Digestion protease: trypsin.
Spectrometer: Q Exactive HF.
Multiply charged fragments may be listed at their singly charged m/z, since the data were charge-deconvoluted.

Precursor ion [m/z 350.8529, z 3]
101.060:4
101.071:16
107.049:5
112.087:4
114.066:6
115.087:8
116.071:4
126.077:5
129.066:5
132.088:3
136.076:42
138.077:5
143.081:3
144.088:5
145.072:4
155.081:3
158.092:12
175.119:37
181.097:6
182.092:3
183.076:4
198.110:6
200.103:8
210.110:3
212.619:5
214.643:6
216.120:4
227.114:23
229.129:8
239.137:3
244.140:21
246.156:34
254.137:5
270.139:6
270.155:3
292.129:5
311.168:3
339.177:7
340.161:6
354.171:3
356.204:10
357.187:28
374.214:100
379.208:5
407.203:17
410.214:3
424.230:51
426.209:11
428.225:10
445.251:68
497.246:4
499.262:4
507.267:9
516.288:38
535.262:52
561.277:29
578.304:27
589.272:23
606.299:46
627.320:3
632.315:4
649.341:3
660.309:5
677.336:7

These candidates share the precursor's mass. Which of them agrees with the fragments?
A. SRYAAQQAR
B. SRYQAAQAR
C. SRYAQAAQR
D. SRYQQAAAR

Candidate B, SRYQAAQAR. b and y ions that find a matching peak: 7 for A, 10 for B, 8 for C and 6 for D.

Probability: 99%
Peak identities: 175.12 is y1 | 246.16 is y2 | 374.21 is y3 | 445.25 is y4 | 516.29 is y5 | 244.14 is b2 | 407.20 is b3 | 535.26 is b4 | 606.30 is b5 | 677.34 is b6 | 158.09 is y1-NH3 | 229.13 is y2-NH3 | 356.20 is y3-H2O | 357.19 is y3-NH3 | 428.23 is y4-NH3 | 499.26 is y5-NH3 | 627.32 is y6-NH3 | 227.11 is b2-NH3 | 589.27 is b5-NH3 | 660.31 is b6-NH3 | 379.21 is a3 | 507.27 is a4 | 578.30 is a5 | 649.34 is a6 | 115.09 is int AA-CO | 143.08 is int AA | 200.10 is int QA | 292.13 is int YQ | 101.07 is imm(Q) | 112.09 is imm(R-NH3) | 136.08 is imm(Y)